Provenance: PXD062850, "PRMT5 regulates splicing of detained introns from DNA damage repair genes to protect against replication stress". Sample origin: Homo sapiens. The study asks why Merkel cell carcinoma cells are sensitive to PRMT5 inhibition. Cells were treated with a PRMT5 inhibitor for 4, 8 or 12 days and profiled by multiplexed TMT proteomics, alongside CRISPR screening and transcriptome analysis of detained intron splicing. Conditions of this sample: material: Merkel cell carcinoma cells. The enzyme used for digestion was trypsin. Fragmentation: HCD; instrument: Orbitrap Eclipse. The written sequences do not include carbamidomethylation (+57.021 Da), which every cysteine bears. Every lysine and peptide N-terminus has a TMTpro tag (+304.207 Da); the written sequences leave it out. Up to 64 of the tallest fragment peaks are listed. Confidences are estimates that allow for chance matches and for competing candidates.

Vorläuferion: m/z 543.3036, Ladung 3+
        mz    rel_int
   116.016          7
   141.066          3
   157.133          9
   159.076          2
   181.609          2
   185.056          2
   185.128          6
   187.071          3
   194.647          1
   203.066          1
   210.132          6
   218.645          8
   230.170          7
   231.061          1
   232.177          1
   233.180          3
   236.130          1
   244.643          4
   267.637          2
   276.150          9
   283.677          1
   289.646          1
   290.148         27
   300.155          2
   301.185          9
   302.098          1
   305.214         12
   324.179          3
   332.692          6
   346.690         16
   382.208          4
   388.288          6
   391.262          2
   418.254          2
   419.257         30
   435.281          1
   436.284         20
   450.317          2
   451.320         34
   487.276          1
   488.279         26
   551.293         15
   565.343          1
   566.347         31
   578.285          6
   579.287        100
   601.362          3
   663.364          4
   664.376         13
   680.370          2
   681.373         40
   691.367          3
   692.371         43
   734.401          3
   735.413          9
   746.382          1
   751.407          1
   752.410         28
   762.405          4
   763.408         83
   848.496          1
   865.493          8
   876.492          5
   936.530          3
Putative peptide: NCLALADDK
Certainty: 99%
Lower-ranked matches: none close
Modifications: only the fixed ones; Calculated mass: 1626.8896 Da; Protein: Core histone macro-H2A.1 (MACROH2A1, O75367); Protein positions: 293-301; Measured neutral mass: 1626.889 Da; Order taken from the database: none
Peak assignments: {"internal LA-CO": 157.133, "internal AD-CO": 159.076, "internal LA": 185.128, "internal AD": 187.071, "internal DD-CO": 203.066, "internal DD": 231.061, "y2++": 283.677, "internal LAD": 300.155, "internal ADD": 302.098, "whole tag": 305.214, "a1+": 391.262, "b1+": 419.257, "y1+": 451.320, "a2+": 551.293, "y2+": 566.347, "b2+": 579.287, "y3-H2O+": 663.364, "a3+": 664.376, "y3+": 681.373, "b3+": 692.371, "y4-H2O+": 734.401, "a4+": 735.413, "b4-NH3+": 746.382, "y4+": 752.410, "b4+": 763.408, "a5+": 848.496, "y5+": 865.493, "b5+": 876.492, "y6+": 936.530}